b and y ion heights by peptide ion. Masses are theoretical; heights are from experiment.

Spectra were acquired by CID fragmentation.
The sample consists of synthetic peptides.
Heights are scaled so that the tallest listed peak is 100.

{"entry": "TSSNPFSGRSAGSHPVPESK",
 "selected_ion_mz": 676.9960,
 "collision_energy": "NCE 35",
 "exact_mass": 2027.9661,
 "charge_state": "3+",
 "ms2": [[234.1448,12.0,"y2"],[328.6843,1.0,"y6++"],[390.1619,2.0,"b4"],[397.2138,1.0,"y7++"],[460.2402,11.0,"y4"],[469.2405,1.0,"y9++"],[548.2751,1.0,"y11++"],[618.7838,1.0,"b13++"],[634.2831,1.0,"b6"],[654.8364,7.0,"y13++"],[656.3614,24.0,"y6"],[687.3133,6.0,"b14++"],[698.3524,4.0,"y14++"],[721.3151,2.0,"b7"],[735.8397,2.0,"b15++"],[771.8866,5.0,"y15++"],[785.3738,16.0,"b16++"],[793.4203,1.0,"y7"],[820.4130,53.0,"y16++"],[877.4344,11.0,"y17++"],[880.4523,2.0,"y8"],[898.4215,100.0,"b18++"],[920.9504,30.0,"y18++"],[937.4738,2.0,"y9"],[941.9376,2.0,"b19++"],[964.4665,3.0,"y19++"],[1236.5603,2.0,"b13"],[1373.6193,2.0,"b14"]]}

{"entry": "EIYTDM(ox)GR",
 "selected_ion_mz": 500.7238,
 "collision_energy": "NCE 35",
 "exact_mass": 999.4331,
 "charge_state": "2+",
 "ms2": [[232.1404,9.0,"y2"],[243.1339,7.0,"b2"],[298.1288,1.0,"y5++"],[379.6605,100.0,"y6++"],[406.1973,2.0,"b3"],[494.2028,29.0,"y4"],[595.2504,40.0,"y5"],[622.2719,1.0,"b5"],[758.3138,28.0,"y6"]]}

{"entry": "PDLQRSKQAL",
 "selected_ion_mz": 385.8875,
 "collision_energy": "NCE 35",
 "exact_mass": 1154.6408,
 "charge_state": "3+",
 "ms2": [[132.1019,6.0,"y1"],[203.1390,4.0,"y2"],[213.0870,9.0,"b2"],[305.6690,11.0,"b5++"],[326.1711,2.0,"b3"],[331.1976,1.0,"y3"],[351.7165,4.0,"y6++"],[413.2325,8.0,"b7++"],[415.7458,6.0,"y7++"],[459.2926,2.0,"y4"],[472.2878,37.0,"y8++"],[477.2618,14.0,"b8++"],[512.7803,23.0,"b9++"],[529.8013,100.0,"y9++"],[546.3246,2.0,"y5"],[825.4577,2.0,"b7"]]}

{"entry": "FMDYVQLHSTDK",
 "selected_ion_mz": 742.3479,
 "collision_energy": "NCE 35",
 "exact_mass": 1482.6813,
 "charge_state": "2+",
 "ms2": [[262.1397,9.2,"y2"],[279.1162,16.1,"b2"],[350.6848,1.1,"y6++"],[363.1874,12.6,"y3"],[394.1431,51.7,"b3"],[414.7141,2.3,"y7++"],[450.2195,64.4,"y4"],[464.2484,11.5,"y8++"],[517.7418,2.3,"b8++"],[545.7800,31.0,"y9++"],[557.2064,23.0,"b4"],[561.2579,2.3,"b9++"],[587.2784,73.6,"y5"],[603.2935,88.5,"y10++"],[656.2748,19.5,"b5"],[668.8137,25.3,"y11++"],[700.3624,80.5,"y6"],[784.3334,10.3,"b6"],[828.4210,100.0,"y7"],[897.4175,16.1,"b7"],[927.4894,78.2,"y8"],[1034.4764,66.7,"b8"],[1090.5527,55.2,"y9"],[1121.5084,14.9,"b9"],[1205.5797,79.3,"y10"],[1222.5562,10.3,"b10"],[1336.6201,3.4,"y11"],[1337.5830,23.0,"b11"]]}

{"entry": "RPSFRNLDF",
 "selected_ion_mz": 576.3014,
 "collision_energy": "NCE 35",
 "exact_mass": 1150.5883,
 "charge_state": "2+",
 "ms2": [[254.1611,4.0,"b2"],[281.1132,1.0,"y2"],[322.6850,4.0,"b5++"],[379.7065,4.0,"b6++"],[406.2085,1.0,"y6++"],[436.2485,6.0,"b7++"],[488.2616,2.0,"b4"],[493.7620,100.0,"b8++"],[498.2509,3.0,"y8++"],[898.4418,3.0,"y7"],[986.5167,1.0,"b8"],[995.4945,6.0,"y8"]]}

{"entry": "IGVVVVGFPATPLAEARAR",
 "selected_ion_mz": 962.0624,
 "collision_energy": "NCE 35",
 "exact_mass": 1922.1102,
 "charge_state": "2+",
 "ms2": [[270.1812,1.3,"b3"],[369.2496,20.8,"b4"],[402.2572,2.6,"y3"],[468.3181,20.8,"b5"],[473.2943,36.4,"y4"],[492.7829,2.6,"y9++"],[528.3015,10.4,"y10++"],[567.3865,6.5,"b6"],[576.8278,24.7,"y11++"],[602.3369,6.5,"y5"],[624.4079,5.2,"b7"],[650.3621,13.0,"y12++"],[673.3740,13.0,"y6"],[678.8727,14.3,"y13++"],[728.4070,32.5,"y14++"],[771.4763,14.3,"b8"],[777.9412,20.8,"y15++"],[786.4581,2.6,"y7"],[827.4754,22.1,"y16++"],[839.4880,6.5,"b17++"],[868.5291,3.9,"b9"],[875.0065,9.1,"b18++"],[877.0096,13.0,"y17++"],[883.5108,31.2,"y8"],[905.5203,11.7,"y18++"],[939.5662,77.9,"b10"],[984.5585,9.1,"y9"],[1040.6139,2.6,"b11"],[1055.5956,6.5,"y10"],[1137.6666,9.1,"b12"],[1152.6484,100.0,"y11"],[1299.7168,24.7,"y12"],[1321.7878,3.9,"b14"],[1356.7383,49.3,"y13"],[1450.8304,7.8,"b15"],[1455.8066,19.5,"y14"],[1554.8751,7.8,"y15"],[1677.9686,6.5,"b17"],[1749.0057,16.9,"b18"]]}

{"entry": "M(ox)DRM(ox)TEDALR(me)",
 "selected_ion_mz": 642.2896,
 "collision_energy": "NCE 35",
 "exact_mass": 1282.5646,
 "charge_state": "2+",
 "ms2": [[189.1346,9.0,"y1"],[263.0696,1.0,"b2"],[302.2187,2.0,"y2"],[359.6901,1.0,"y6++"],[373.2558,100.0,"y3"],[419.1707,2.0,"b3"],[488.2827,26.0,"y4"],[511.2584,63.0,"y8++"],[548.2259,1.0,"b9++"],[566.2061,2.0,"b4"],[568.7719,5.0,"y9++"],[617.3253,6.0,"y5"],[718.3730,6.0,"y6"],[796.2964,13.0,"b6"],[865.4084,11.0,"y7"],[911.3234,64.0,"b7"],[982.3605,6.0,"b8"],[1095.4446,18.0,"b9"]]}

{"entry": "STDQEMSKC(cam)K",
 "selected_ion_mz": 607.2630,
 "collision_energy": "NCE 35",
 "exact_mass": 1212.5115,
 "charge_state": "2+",
 "ms2": [[189.0870,5.0,"b2"],[304.1139,5.0,"b3"],[307.1435,35.0,"y2"],[327.1591,2.0,"y5++"],[391.6804,5.0,"y6++"],[432.1725,10.0,"b4"],[435.2384,9.0,"y3"],[454.1949,2.0,"b8++"],[455.7097,52.0,"y7++"],[513.2231,100.0,"y8++"],[522.2704,46.0,"y4"],[534.2103,6.0,"b9++"],[561.2151,42.0,"b5"],[563.7470,25.0,"y9++"],[653.3109,50.0,"y5"],[692.2556,12.0,"b6"],[779.2876,9.0,"b7"],[782.3535,39.0,"y6"],[907.3826,8.0,"b8"],[910.4121,20.0,"y7"],[1025.4391,31.0,"y8"],[1067.4132,23.0,"b9"]]}